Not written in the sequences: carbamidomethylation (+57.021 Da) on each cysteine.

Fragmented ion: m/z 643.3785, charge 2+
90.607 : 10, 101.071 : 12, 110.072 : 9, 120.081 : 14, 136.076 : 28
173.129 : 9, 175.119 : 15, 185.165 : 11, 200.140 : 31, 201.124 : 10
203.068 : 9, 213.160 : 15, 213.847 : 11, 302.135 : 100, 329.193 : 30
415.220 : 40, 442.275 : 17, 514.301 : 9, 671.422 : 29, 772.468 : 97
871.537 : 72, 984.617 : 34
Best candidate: SDVIVTTKLPGR
Reliability: 99%
Theoretical neutral mass: 1284.7402 Da
Intensity explained: 80%
Precursor neutral mass: 1284.742 Da
Stretches of unproven order: S1-D2, T7-K8, P10-G11
Fragment matches: 173.13 = int(VT-28), 175.12 = y1, 185.17 = int(VI-28), 201.12 = int(VT), 203.07 = b2, 213.16 = int(VI), 302.14 = b3, 329.19 = y3, 415.22 = b4, 442.28 = y4, 671.42 = y6, 772.47 = y7, 871.54 = y8, 984.62 = y9

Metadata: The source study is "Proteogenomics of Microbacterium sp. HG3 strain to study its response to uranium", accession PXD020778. Organism(s): Microbacterium sp. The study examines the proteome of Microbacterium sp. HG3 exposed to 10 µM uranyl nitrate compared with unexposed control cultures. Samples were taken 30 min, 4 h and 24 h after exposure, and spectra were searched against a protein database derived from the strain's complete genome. Conditions of this sample: strain: HG3. Protein cleavage by trypsin. The spectra were recorded on Q Exactive HF.